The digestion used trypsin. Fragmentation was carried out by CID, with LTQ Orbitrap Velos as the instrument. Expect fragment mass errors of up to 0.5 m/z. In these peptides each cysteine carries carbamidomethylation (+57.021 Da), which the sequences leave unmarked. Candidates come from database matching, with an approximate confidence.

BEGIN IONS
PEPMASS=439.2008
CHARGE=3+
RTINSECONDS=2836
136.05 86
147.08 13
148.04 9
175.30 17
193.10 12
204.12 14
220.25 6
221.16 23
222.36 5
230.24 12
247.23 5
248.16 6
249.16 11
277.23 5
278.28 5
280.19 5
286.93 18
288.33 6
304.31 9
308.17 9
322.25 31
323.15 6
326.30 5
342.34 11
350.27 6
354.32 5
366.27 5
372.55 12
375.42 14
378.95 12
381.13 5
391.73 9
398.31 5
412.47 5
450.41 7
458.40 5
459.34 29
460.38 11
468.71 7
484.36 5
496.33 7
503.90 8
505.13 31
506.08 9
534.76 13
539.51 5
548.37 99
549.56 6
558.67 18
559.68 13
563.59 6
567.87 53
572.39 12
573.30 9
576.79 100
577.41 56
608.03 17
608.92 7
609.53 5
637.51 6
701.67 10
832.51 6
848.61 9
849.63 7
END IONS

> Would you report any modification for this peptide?
No, nothing to report.

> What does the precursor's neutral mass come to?
The expression (m/z − 1.00728) × 3 evaluates to 1314.581 Da.

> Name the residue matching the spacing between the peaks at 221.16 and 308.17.
The residue matching the gap of 87.01 is serine (S), residue mass 87.03.

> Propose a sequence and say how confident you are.
YGSCFEIHFR, probability 99%

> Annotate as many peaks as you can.
136.05 [immonium Y], 175.30 [y_1+], 193.10 [a_2+], 221.16 [b_2+], 230.24 [y_3++], 280.19 [a_3+], 286.93 [y_4++], 304.31 [y_2-H2O+], 308.17 [b_3+], 322.25 [y_2+], 342.34 [y_5-H2O++], 372.55 [b_6++], 459.34 [y_3+], 460.38 [y_3+ 13C], 505.13 [y_7++], 548.37 [y_8++], 567.87 [y_9-H2O++], 572.39 [y_4+], 576.79 [y_9++], 848.61 [y_6+]

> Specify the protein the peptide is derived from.
BPTI/Kunitz inhibitor domain-containing protein (A0A8D1DWH1), residues 127 to 136; it is shared, with other genes numbering 8.

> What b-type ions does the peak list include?
b2, b3 and b6.

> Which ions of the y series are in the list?
y1, y2, y3, y4, y6, y7, y8 and y9.